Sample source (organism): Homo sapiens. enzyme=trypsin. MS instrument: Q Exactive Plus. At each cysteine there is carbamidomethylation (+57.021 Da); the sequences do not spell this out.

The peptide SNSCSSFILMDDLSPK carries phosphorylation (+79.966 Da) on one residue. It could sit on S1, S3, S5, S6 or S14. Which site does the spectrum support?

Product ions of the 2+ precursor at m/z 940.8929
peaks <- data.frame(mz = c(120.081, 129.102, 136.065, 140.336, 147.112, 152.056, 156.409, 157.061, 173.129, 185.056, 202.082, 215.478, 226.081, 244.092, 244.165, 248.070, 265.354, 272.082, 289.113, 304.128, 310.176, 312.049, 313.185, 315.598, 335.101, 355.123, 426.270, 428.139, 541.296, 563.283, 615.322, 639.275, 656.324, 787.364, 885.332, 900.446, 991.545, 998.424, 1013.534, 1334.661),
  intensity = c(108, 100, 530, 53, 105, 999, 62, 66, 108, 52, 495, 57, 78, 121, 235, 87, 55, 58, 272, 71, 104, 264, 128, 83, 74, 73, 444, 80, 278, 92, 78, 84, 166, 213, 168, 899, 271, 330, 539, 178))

Looking at y5 at 639.275, y7 at 885.332 and y8 at 998.424, the match is with S14, not with S6. S14 accounts for y5 at 639.275, y7 at 885.332 and y8 at 998.424, which S5 cannot do. A fit to b3 at 289.113, y7 at 885.332 and y8 at 998.424 is obtained with S14 and not with S3. It is on S14, making the peptide SNSCSSFILMDDLS[Phospho]PK.

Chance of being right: 0.99
Assigned peaks: 147.112: y1 | 244.165: y2 | 639.275: y5 | 885.332: y7 | 998.424: y8 | 202.082: b2 | 289.113: b3 | 129.102: y1-H2O | 313.185: y3-H3PO4 | 426.270: y4-H3PO4 | 541.296: y5-H3PO4 | 656.324: y6-H3PO4 | 787.364: y7-H3PO4 | 900.446: y8-H3PO4 | 1013.534: y9-H3PO4 | 1334.661: y12-H3PO4 | 185.056: b2-NH3 | 248.070: internal SC | 335.101: internal SCS | 120.081: immonium F